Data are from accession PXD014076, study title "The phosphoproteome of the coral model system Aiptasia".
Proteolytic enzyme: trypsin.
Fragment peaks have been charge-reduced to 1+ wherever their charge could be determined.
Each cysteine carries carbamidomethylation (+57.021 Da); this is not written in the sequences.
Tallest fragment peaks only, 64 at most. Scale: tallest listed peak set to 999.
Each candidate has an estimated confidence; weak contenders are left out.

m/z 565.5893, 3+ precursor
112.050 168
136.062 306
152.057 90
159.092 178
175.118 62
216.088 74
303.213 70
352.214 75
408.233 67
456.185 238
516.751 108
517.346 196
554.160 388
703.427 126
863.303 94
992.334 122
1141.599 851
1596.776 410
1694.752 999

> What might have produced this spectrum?
  RDS[Phospho]DPPDEWTLKR, probability 99%

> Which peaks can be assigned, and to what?
159.09	immonium W
175.12	y1
303.21	y2
352.21	y5^2
456.19	b4-H3PO4
517.35	y4
554.16	b4
703.43	y5
992.33	b8
1141.60	y9
1694.75	prec

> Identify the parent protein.
BAT2 N-terminal domain-containing protein (A0A913YA26), residues 519 to 531 (not unique: other genes encoding it, 1).

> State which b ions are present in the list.
b4 and b8.

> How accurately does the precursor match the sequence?
m/z calculated: 565.5893. Resulting error: 0.0 ppm.

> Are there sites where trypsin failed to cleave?
Yes: after R1 and K12 (2 in all).